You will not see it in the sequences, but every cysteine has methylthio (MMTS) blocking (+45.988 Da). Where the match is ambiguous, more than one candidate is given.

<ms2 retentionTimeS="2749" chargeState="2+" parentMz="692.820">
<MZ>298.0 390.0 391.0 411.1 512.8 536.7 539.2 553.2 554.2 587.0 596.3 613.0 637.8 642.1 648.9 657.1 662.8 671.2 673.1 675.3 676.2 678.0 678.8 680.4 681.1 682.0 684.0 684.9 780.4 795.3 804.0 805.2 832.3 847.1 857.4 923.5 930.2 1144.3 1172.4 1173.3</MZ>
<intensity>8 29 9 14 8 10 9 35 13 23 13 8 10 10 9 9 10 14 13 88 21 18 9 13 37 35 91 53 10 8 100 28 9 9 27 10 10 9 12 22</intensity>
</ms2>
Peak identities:
y4: 390.0
y5: 553.2
y6: 681.1
y7: 780.4
y10: 1172.4
b7: 832.3
b5-H2O or y10^2: 587.0
prec-H2O^2: 684.0
y4+i: 391.0
y5+i: 554.2
Possible identities:
#1 IVDQCVQYGTGR (confidence 0.90)
Elemental formula: C57H93N17O19S2 | From protein: Calcium-transporting ATPase (sca-1, G5EEK8) | Protein's organism: Caenorhabditis elegans | Order taken from the database: I1-V2, D3-C5, G9-R12

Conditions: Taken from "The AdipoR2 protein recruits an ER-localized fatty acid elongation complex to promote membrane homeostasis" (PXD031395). The study's record names Caenorhabditis elegans and Homo sapiens. Experimental condition: material: whole worms; genotype: HA::PAQR-2 (endogenous tag); extract: anti-HA immunoprecipitate; method: Orbitrap Fusion, CID ion trap. The protease used was trypsin. The technique used to fragment the peptides was CID. Low-resolution MS/MS; allow 0.5 m/z on fragment masses.